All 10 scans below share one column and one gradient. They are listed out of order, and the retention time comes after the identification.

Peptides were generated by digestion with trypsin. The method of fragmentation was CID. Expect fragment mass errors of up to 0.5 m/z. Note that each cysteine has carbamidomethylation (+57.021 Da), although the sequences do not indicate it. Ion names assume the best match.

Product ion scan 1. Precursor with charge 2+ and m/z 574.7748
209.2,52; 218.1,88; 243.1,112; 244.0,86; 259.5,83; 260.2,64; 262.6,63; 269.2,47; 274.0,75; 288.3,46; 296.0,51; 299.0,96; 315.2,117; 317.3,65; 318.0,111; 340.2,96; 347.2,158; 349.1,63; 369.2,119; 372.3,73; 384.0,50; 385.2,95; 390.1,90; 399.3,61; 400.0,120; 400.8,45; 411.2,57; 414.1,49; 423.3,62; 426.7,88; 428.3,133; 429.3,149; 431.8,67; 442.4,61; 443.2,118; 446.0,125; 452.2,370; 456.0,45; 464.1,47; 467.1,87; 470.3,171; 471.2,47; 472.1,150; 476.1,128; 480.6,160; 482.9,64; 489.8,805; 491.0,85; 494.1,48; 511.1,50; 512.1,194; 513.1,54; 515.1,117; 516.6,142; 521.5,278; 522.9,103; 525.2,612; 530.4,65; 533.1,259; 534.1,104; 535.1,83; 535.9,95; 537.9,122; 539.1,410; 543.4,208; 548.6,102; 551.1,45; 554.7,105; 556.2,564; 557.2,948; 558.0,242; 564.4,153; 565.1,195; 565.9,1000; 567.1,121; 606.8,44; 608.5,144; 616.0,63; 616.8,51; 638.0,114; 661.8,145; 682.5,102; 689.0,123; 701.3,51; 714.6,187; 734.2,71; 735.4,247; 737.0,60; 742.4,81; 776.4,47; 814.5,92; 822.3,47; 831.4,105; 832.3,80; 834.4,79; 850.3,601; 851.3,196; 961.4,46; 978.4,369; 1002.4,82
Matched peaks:
mz,ion
260.2,y2 +LK
317.3,y3 +G
533.1,y5 +SE
735.4,y7 +SD
850.3,y8 +D
978.4,y9 +Q
489.8,y9++
525.2,y10++ +A
414.1,b4
1002.4,b10
428.3,y4-H2O
961.4,y9-NH3
565.9,prec-H2O++
534.1,y5 iso1
851.3,y8 iso1
Top candidate: VAQDSDSEGLK (very strong)
RT (min): 17.8

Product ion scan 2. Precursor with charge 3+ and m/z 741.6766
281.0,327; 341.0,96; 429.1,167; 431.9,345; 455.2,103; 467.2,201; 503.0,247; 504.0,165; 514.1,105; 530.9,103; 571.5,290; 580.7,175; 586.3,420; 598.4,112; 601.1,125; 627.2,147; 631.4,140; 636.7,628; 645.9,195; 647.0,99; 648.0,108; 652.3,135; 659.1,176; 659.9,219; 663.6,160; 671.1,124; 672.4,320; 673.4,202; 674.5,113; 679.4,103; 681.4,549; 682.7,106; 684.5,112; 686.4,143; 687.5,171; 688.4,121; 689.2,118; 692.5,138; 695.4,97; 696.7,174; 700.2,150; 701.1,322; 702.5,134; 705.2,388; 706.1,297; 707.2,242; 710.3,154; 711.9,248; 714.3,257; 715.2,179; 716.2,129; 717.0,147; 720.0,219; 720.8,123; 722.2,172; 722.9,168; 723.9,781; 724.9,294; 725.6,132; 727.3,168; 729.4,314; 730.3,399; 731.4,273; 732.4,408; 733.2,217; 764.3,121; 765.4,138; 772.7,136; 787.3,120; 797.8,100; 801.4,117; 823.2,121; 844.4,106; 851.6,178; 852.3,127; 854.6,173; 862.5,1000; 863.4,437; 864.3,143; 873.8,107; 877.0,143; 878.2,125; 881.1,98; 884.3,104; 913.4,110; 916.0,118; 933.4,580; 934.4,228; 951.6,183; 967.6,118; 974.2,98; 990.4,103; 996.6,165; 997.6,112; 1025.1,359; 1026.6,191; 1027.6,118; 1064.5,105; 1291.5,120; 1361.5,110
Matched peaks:
mz,ion
652.3,y5
765.4,y6 +I
862.5,y7 +P
431.9,y7++
933.4,y8 +A
1064.5,y9 +M
711.9,y12++ +EQT
601.1,b5
801.4,b7 +SL
645.9,b11++
1361.5,b12 +A
681.4,b12++
916.0,b16++
951.6,b17++ +A
1025.1,b18++ +F
913.4,b8-NH3
636.7,b11-H2O++
672.4,b12-H2O++
863.4,y7 iso1
934.4,y8 iso1
Top candidate: DDQQNSLEQTMAPIMQAFR (very strong)
RT (min): 89.2

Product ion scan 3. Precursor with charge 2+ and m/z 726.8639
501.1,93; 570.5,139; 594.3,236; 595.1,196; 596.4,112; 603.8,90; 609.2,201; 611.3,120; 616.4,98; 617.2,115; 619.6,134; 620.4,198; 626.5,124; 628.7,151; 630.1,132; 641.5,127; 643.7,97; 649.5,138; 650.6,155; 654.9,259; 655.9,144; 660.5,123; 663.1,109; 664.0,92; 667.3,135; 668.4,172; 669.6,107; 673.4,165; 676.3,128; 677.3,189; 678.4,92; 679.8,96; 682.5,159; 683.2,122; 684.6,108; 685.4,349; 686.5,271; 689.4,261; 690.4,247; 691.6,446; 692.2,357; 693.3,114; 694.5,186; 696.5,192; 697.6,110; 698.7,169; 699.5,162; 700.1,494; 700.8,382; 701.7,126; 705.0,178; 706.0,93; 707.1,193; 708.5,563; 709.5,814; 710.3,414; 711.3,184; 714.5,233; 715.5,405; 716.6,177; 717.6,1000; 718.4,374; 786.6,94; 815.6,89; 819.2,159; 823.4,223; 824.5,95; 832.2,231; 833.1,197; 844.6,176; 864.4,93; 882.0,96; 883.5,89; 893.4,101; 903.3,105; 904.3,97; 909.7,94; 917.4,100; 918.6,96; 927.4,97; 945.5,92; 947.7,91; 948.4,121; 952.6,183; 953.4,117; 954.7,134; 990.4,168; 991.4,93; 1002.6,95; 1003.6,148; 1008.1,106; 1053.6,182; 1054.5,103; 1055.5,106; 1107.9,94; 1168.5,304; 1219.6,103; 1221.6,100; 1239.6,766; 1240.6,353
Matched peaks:
mz,ion
710.3,y6
823.4,y7 +L
1168.5,y10 +DTE
1239.6,y11 +A
501.1,b5
1219.6,b11
1221.6,y11-H2O
717.6,prec-H2O++
711.3,y6 iso1
824.5,y7 iso1
1240.6,y11 iso1
Top candidate: NVADTELTDLFSK (very strong)
RT (min): 68.3

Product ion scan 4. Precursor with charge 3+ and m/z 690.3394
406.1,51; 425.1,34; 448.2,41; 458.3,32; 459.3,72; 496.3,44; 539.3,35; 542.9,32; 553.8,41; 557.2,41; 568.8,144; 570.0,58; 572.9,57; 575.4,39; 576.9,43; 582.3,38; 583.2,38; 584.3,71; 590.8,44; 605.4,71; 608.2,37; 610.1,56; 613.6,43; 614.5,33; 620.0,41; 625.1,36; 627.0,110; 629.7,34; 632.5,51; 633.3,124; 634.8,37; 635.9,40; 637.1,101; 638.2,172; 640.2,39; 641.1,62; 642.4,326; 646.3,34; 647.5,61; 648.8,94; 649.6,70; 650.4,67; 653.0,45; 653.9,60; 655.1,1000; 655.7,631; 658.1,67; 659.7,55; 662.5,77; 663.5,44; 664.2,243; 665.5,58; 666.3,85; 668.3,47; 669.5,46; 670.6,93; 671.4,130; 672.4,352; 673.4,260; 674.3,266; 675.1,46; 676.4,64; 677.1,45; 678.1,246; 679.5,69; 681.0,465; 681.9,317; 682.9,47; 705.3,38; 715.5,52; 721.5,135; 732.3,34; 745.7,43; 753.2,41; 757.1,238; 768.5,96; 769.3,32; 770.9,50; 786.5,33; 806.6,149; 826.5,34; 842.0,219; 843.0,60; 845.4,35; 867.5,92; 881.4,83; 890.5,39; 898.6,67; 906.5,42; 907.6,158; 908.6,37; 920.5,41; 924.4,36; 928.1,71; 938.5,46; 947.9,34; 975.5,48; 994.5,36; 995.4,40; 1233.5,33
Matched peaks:
mz,ion
845.4,y7
568.8,y10++ +PGH
642.4,y11++ +F
678.1,y12++ +A
721.5,y13++ +S
757.1,y14++ +A
806.6,y15++ +V
842.0,y16++ +A
557.2,b6
786.5,b9 +ASA
881.4,b18-H2O++
633.3,y18+++ or y11-H2O++
Top candidate: DGTIAVASAFPGHQEAVQDR (very strong)
RT (min): 48.5

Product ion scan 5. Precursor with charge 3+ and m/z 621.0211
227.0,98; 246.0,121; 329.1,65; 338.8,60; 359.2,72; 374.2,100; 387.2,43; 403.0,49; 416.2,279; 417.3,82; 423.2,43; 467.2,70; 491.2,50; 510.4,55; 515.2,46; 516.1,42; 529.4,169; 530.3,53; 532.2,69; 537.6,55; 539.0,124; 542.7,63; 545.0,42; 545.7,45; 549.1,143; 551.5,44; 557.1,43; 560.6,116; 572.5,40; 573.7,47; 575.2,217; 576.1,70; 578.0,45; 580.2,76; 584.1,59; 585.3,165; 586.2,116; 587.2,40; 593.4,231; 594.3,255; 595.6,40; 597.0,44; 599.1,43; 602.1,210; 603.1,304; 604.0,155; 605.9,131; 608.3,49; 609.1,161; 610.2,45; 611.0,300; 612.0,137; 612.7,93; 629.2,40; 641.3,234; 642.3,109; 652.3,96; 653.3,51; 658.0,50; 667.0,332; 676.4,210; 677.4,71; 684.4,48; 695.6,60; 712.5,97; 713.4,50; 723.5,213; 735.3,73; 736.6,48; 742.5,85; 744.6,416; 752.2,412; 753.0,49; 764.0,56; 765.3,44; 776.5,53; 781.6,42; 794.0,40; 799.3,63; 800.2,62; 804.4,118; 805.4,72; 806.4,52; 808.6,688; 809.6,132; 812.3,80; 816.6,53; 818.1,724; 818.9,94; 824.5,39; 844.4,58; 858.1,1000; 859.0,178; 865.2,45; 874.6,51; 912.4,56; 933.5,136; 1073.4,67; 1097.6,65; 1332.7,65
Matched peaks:
mz,ion
246.0,y2 +VK
359.2,y3 +L
416.2,y4 +G
529.4,y5 +L
676.4,y6 +F
804.4,y7 +Q
933.5,y8 +E
575.2,y10++ +SE
611.0,y11++ +A
744.6,y14++ +PGI
818.1,y15++ +F
874.6,y16++ +L
227.0,b2 +IL
374.2,b3 +F
641.3,b6 +PGI
712.5,b7 +A
593.4,b11++
1332.7,b12 +F
667.0,b12++
723.5,b13++ +L
752.2,b14++ +G
808.6,b15++ +L
858.1,b16++ +V
417.3,y4 iso1
530.3,y5 iso1
642.3,b6 iso1
677.4,y6 iso1
713.4,b7 iso1
805.4,y7 iso1
Top candidate: ILFPGIASEEQFLGLVK (very strong)
RT (min): 88.3

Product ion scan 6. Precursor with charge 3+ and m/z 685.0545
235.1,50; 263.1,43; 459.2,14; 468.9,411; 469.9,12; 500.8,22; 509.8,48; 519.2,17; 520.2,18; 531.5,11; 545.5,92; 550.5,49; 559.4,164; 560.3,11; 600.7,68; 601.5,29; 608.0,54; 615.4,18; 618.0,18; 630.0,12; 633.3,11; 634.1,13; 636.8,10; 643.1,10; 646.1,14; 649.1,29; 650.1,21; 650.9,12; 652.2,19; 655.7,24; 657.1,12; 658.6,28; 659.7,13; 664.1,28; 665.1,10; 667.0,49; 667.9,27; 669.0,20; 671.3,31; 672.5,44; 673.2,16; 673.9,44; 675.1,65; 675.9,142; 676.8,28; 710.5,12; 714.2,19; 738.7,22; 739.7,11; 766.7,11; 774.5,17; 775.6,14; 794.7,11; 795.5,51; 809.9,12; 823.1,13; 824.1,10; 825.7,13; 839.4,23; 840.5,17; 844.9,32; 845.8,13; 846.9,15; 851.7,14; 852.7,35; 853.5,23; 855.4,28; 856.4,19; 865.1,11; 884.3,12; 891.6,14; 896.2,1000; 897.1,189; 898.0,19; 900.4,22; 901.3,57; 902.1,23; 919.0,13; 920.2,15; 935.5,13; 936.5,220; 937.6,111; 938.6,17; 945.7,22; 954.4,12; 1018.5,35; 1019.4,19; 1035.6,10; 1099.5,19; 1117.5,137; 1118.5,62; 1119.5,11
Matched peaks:
mz,ion
671.3,y6
839.4,y8 +PA
936.5,y9 +P
468.9,y9++
852.7,y16++
896.2,y17++ +S
263.1,b2 +YV
1018.5,b9
1117.5,b10 +V
559.4,b10++
608.0,b11++ +P
235.1,a2
937.6,y9 iso1
1019.4,b9 iso1
1118.5,b10 iso1
Top candidate: YVSGDLFHVVPPAQAVLLK (very strong)
RT (min): 70.6

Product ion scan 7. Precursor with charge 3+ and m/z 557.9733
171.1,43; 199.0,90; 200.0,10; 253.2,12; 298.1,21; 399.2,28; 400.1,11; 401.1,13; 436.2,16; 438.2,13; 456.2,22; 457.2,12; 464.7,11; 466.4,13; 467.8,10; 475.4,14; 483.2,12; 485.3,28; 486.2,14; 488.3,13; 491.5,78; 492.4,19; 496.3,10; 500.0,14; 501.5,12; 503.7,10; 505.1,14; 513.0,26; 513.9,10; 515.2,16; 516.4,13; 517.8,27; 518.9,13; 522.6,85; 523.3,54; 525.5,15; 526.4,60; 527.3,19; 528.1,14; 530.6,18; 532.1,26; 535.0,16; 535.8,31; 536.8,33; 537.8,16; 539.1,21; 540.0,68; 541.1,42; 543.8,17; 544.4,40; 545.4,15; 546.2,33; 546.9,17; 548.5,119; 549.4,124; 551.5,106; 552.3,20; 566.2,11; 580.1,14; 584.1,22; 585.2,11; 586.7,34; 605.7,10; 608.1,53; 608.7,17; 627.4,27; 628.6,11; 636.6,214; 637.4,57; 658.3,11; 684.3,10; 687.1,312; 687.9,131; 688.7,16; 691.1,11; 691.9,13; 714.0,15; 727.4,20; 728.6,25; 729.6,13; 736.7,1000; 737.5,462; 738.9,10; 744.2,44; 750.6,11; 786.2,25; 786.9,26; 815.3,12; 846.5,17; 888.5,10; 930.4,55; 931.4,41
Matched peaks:
mz,ion
171.1,y3++ +GHK
727.4,y7
736.7,y14++
786.9,y15++ +T
522.6,b10++
Top candidate: VTFDKPIGSVSISGHK (strong)
RT (min): 48.4

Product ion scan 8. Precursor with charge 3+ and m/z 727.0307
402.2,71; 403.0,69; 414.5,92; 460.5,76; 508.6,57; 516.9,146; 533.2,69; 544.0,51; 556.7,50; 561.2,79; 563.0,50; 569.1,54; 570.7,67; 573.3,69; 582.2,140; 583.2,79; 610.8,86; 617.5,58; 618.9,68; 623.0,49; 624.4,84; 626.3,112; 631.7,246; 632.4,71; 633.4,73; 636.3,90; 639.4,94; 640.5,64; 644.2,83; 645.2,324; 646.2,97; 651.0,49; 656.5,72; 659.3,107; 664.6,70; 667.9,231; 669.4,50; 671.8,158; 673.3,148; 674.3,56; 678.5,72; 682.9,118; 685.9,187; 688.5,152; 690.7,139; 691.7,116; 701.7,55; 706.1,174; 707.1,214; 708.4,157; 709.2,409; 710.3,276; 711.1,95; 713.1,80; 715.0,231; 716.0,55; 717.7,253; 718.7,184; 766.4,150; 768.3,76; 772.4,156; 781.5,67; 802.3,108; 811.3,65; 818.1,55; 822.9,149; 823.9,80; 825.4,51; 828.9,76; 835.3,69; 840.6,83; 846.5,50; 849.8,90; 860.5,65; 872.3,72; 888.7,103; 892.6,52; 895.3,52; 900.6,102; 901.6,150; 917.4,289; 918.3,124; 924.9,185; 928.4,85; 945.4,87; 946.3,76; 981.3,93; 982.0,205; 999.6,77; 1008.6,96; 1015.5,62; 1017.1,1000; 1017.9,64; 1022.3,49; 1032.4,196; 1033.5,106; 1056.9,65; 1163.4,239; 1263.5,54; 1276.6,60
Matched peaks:
mz,ion
688.5,y6
802.3,y7 +N
917.4,y8 +D
673.3,b6
772.4,b7 +V
901.6,b8 +E
1032.4,b9 +M
516.9,b9++
1163.4,b10 +M
582.2,b10++
924.9,b16++
1017.1,b18++ +LA
645.2,a6
674.3,b6 iso1
918.3,y8 iso1
1033.5,b9 iso1
Top candidate: VGFQQLVEMMVDNDIELAK (very strong)
RT (min): 100.4

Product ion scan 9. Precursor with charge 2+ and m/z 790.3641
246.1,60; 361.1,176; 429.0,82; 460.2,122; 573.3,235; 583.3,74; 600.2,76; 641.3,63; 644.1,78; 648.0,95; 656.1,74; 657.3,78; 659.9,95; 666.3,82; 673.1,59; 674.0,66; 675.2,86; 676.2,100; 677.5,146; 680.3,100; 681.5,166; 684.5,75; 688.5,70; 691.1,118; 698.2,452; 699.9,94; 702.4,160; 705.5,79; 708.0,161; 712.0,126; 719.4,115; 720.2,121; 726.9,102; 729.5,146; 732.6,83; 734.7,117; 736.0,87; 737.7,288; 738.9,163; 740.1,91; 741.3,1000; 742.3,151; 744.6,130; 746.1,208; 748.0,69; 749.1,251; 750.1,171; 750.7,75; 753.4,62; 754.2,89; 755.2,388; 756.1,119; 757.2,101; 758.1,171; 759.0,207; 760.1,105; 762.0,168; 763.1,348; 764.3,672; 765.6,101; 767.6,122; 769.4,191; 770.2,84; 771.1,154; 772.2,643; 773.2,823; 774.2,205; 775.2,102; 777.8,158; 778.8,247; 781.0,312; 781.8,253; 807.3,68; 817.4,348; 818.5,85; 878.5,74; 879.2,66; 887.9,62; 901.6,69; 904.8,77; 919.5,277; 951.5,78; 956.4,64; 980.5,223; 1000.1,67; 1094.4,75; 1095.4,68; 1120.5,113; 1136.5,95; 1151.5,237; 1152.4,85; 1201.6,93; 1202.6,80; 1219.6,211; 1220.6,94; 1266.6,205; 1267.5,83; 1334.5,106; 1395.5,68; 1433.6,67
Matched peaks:
mz,ion
246.1,y2 +AR
361.1,y3 +D
460.2,y4 +V
573.3,y5 +L
702.4,y6 +E
817.4,y7 +D
980.5,y8 +Y
1094.4,y9 +N
1151.5,y10 +G
1266.6,y11 +D
1395.5,y12 +E
698.2,y12++
755.2,y13++ +L
429.0,b4
600.2,b6 +GN
763.1,b7 +Y
878.5,b8 +D
1120.5,b10 +EL
1219.6,b11 +V
1334.5,b12 +D
583.3,b6-NH3
1201.6,b11-H2O
781.0,prec-H2O++
818.5,y7 iso1
1152.4,y10 iso1
1220.6,b11 iso1
1267.5,y11 iso1
Top candidate: ALEDGNYDELVDAR (very strong)
RT (min): 54.0

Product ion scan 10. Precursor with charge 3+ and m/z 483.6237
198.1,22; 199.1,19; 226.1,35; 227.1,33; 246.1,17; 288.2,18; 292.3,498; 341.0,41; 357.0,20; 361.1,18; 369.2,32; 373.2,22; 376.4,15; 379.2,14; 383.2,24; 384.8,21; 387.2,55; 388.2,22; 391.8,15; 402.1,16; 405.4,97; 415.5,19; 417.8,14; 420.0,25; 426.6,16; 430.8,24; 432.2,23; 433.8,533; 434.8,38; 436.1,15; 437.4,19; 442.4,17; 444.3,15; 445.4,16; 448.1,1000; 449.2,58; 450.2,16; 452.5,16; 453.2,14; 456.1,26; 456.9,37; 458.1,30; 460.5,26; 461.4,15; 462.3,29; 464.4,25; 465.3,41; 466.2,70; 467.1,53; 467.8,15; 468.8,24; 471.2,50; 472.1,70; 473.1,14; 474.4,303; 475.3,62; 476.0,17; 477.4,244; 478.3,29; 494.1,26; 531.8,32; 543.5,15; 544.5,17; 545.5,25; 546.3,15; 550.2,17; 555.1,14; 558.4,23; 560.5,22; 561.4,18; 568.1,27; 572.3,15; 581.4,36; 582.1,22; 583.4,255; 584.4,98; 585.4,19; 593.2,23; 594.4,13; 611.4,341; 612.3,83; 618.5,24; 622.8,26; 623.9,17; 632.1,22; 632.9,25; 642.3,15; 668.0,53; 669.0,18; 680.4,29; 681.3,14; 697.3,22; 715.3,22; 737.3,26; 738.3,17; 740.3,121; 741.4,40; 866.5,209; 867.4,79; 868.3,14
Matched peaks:
mz,ion
387.2,y3 +VLR
583.4,y5 +PV
292.3,y5++
680.4,b6
737.3,b7 +G
866.5,b8 +E
433.8,b8++
584.4,y5 iso1
681.3,b6 iso1
867.4,b8 iso1
Top candidate: ALRPELGEPVVLR (very strong)
RT (min): 47.4